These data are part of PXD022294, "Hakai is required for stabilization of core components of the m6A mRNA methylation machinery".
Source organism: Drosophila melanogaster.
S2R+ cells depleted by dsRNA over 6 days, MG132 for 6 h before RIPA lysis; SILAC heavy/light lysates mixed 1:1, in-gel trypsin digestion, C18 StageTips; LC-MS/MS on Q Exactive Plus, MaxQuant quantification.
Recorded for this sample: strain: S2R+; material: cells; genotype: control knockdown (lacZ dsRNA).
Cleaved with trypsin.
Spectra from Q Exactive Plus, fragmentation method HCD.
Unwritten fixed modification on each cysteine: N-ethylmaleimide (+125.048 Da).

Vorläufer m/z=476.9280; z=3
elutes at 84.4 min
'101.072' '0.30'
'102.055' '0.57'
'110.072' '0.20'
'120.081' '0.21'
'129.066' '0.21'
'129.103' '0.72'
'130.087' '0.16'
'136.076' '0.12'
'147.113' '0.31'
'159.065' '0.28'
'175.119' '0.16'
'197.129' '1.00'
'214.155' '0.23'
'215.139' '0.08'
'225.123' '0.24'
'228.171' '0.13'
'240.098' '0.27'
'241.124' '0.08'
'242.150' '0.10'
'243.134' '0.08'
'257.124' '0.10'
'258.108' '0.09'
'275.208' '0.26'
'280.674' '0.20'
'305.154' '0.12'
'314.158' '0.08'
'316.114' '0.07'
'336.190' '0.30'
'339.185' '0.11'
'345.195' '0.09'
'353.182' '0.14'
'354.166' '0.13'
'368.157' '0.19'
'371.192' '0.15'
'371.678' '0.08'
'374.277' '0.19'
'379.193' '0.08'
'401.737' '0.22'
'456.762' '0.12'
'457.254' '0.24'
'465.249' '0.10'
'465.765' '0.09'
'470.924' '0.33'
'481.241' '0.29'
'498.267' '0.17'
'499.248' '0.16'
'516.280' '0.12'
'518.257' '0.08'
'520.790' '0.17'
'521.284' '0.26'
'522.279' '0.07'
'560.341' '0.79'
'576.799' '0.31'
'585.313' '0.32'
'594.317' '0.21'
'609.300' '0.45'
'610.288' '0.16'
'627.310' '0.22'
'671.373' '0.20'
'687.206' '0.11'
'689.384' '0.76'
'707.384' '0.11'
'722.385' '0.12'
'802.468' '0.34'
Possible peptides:
* QLEQQLEGEVKK: very strong, 99%
Chemical formula: C61H105N17O22 | Intensity explained: 72% | Cleavages seen: 9 of 11 | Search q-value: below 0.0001 | Neutral mass: 1427.762 Da | Order not fixed by the main ion series: Q1-L2, G8-E9
Fragment ions:
101.072,a(1)
102.055,immonium E
129.103,y(1)-H2O
130.087,y(1)-NH3
147.113,y(1)
214.155,a(2)
215.139,internal LE-CO
225.123,b(2)-NH3
228.171,internal VK
240.098,internal EQ-H2O
242.150,b(2)
243.134,internal LE
257.124,internal QQ
258.108,internal EQ
275.208,y(2)
280.674,y(5)^2+
316.114,internal EGE
336.190,y(6)-H2O^2+
345.195,y(6)^2+
353.182,b(3)-H2O
354.166,b(3)-NH3
371.192,b(3)
374.277,y(3)
401.737,y(7)^2+
456.762,y(8)-H2O^2+
457.254,y(8)-NH3^2+
465.765,y(8)^2+
470.924,prec-H2O^3+
481.241,b(4)-H2O
499.248,b(4)
520.790,y(9)-H2O^2+
521.284,y(9)-NH3^2+
560.341,y(5)
585.313,y(10)-H2O^2+
594.317,y(10)^2+
609.300,b(5)-H2O
610.288,b(5)-NH3
627.310,b(5)
671.373,y(6)-H2O
689.384,y(6)
722.385,b(6)-H2O
802.468,y(7)